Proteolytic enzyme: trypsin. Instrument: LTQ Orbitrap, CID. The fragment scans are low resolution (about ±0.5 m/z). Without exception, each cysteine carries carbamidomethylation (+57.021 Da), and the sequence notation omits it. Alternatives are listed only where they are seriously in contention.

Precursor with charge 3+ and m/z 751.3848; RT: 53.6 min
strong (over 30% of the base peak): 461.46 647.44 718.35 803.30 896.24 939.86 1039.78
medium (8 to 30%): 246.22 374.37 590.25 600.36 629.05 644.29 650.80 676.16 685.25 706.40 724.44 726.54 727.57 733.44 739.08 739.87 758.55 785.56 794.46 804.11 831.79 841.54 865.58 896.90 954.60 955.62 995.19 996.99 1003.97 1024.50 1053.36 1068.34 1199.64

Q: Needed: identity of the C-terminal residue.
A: R, arginine.

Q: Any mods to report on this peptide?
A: Nope.

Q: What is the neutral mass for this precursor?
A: M = (m/z − 1.00728) × 3 = 2251.133 Da.

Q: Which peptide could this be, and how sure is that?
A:
#1 LQGTQTLVNLMTSFAGESQAR | very strong

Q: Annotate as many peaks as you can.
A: 246.22 = y2, 374.37 = y3, 461.46 = y4, 590.25 = y5, 600.36 = b11++, 647.44 = y6, 650.80 = b12++, 706.40 = y13++, 718.35 = y7, 724.44 = b7-H2O, 794.46 = b15-H2O++, 803.30 = b15++, 841.54 = b8, 865.58 = y8, 896.24 = b17++, 939.86 = b18++, 995.19 = b19-H2O++, 1003.97 = b19++, 1039.78 = b20++, 1199.64 = b11

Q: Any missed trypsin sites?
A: None.

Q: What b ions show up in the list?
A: b8, b11, b12, b15, b17, b18, b19 and b20.

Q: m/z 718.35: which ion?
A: For m/z 718.35, the assignment is y7: the last 7 residues (AGESQAR), charge 1+.